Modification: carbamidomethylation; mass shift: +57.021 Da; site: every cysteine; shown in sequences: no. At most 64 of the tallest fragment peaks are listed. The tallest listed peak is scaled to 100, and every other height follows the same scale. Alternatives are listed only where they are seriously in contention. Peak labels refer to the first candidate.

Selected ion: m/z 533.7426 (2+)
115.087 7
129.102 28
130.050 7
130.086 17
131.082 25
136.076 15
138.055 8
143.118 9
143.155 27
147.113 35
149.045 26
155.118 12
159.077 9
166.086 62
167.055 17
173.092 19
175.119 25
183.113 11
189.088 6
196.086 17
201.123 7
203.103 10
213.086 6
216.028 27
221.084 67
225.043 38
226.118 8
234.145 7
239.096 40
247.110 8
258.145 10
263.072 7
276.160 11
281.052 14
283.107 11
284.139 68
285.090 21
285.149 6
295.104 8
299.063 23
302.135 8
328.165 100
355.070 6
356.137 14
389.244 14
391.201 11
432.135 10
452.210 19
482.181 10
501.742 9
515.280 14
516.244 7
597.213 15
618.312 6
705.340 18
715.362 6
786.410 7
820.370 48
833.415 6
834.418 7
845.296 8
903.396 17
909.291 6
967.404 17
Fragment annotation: 147.113 -> y1 +K; 276.160 -> y2 +E; 389.244 -> y3 +L; 618.312 -> y5 +ND; 705.340 -> y6 +S; 820.370 -> y7 +D; 967.404 -> y8 +M[Oxidation]; 247.110 -> b2 +VM[Oxidation]; 129.102 -> y1-H2O; 130.086 -> y1-NH3; 258.145 -> y2-H2O; 183.113 -> b2-CH4SO; 501.742 -> precursor-CH4SO++
Best candidate: VM[Oxidation]DSNDLEK, probability 0.99
Calculated monoisotopic mass: 1065.4648 Da; Matched intensity: 20%; Cleavages seen: 7 of 8; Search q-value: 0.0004; Species: Escherichia coli; Measured neutral mass: 1065.471 Da; Order taken from the database: N5-D6

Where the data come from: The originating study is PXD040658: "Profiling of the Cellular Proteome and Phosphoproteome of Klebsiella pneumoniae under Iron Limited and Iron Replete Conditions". Species of origin: Escherichia coli. Conditions of this sample: strain: ATCC 700721; material: cells; treatment: iron replete (10 µM FeSO4); medium: M9 minimal medium; extract: phosphopeptide enrichment (TiO2). Protease used: trypsin. The measurements used Orbitrap Exploris 240 as the mass spectrometer and HCD for fragmentation.